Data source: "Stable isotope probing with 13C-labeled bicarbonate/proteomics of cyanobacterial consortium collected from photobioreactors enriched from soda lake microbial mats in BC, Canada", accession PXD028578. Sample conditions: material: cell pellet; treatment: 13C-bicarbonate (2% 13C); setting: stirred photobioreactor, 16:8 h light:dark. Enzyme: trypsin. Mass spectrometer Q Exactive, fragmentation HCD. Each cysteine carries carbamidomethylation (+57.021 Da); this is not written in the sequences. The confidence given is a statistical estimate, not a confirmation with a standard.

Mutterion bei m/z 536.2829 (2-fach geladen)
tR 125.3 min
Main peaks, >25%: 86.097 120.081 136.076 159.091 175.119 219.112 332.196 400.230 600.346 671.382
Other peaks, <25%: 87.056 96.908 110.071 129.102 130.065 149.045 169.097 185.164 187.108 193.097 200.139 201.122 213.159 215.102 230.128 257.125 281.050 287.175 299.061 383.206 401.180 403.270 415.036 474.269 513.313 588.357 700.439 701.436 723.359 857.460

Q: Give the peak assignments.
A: 175.119 is y1+ +R; 400.230 is y4+ +PGA; 513.313 is y5+ +L; 600.346 is y6+ +S; 671.382 is y7+ +A; 857.460 is y8+ +W; 215.102 is b2+ +VN(deam); 401.180 is b3+ +W; 383.206 is y4-NH3+; 187.108 is a2+; 201.122 is int SL; 86.097 is imm(L/I); 159.091 is imm(W)

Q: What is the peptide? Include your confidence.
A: VN(deam)WASLPGAR
Certainty: high
Also possible: none in contention